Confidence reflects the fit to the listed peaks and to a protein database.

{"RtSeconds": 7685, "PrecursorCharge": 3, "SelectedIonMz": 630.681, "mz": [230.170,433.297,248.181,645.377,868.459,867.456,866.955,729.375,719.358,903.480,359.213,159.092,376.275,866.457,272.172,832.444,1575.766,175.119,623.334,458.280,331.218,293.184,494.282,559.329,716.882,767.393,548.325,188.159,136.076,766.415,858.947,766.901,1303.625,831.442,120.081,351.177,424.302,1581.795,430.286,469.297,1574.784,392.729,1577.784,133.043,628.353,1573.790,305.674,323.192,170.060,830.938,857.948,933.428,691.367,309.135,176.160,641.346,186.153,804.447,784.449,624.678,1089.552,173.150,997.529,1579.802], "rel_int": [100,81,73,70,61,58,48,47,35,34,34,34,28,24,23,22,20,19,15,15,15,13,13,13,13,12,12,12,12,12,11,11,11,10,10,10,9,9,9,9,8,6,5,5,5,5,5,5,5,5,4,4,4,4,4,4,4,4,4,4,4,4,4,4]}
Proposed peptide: (tmt)-EVTC(cam)LAWRPDGK(tmt)
Chance of being right: 99%
Competing matches: none in contention
Mods: a TMT 6/10/11-plex tag on the N-terminus, carbamidomethylation on C4 and a TMT 6/10/11-plex tag on K12; Calculated mass: 1889.0235 Da; Intensity explained: 55%; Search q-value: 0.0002; Protein match: Anaphase-promoting complex subunit 4 (ANAPC4, Q9UJX5); Residues: 67-78; Precursor neutral mass: 1889.021 Da
Explained peaks:
- 230.17: cleaved tag
- 433.30: y2
- 645.38: y4
- 729.38: b10²⁺
- 719.36: b4
- 903.48: b6
- 359.21: b1
- 159.09: Imm-W
- 376.28: y1
- 832.44: b5
- 623.33: b8²⁺
- 458.28: b2
- 331.22: a1
- 494.28: y6²⁺
- 559.33: b3
- 716.88: y10²⁺
- 548.33: y3
- 766.42: y11²⁺
- 430.29: a2
- 392.73: y5-NH3²⁺
- 133.04: Imm-C(cam)
- 628.35: y4-NH3
- 323.19: y4²⁺
- 691.37: a4
- 804.45: a5
- 784.45: y5-NH3
- 624.68: precursor-H2O³⁺
- 1089.55: b7

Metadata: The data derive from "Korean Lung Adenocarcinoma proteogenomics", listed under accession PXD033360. The sample is from Homo sapiens. Sample conditions: material: lung tissue; clinical group: never-smoker lung adenocarcinoma without EGFR or ALK alteration; extract: tryptic peptides, high-pH reversed-phase fraction, global proteome; fraction: 3. The enzyme used for digestion was trypsin. MS instrument: Q Exactive | fragmentation: HCD.